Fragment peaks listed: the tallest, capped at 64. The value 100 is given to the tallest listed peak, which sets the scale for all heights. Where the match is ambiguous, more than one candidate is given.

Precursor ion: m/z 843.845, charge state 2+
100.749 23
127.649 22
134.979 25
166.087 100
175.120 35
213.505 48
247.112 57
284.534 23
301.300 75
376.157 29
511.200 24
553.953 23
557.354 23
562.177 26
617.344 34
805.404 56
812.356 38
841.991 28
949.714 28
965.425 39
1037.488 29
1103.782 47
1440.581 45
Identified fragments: y1 +R at 175.120 | y5 at 617.344 | y7 +GM at 805.404 | y8 +C[Carbamidomethyl] at 965.425 | y12 at 1440.581 | b2 +VM[Oxidation] at 247.112 | b3 +E at 376.157
Best match: VM[Oxidation]EC[Carbamidomethyl]DAC[Carbamidomethyl]GMQQSVR - 90%
Mods: oxidation on M2, carbamidomethylation on C4 and carbamidomethylation on C7; Formula: C63H107N21O25S4; Calculated mass: 1685.6630 Da; Share of listed intensity explained: 34%; Bonds covered: 6 of 13; Taxon: Homo sapiens; Observed mass: 1685.675 Da; Specificity: one end was not made by the enzyme

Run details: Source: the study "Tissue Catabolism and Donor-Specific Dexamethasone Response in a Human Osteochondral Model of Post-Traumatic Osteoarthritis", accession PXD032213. The sample material stems from Homo sapiens. Peptides were generated by digestion with trypsin. Acquisition: HCD on Q Exactive HF-X.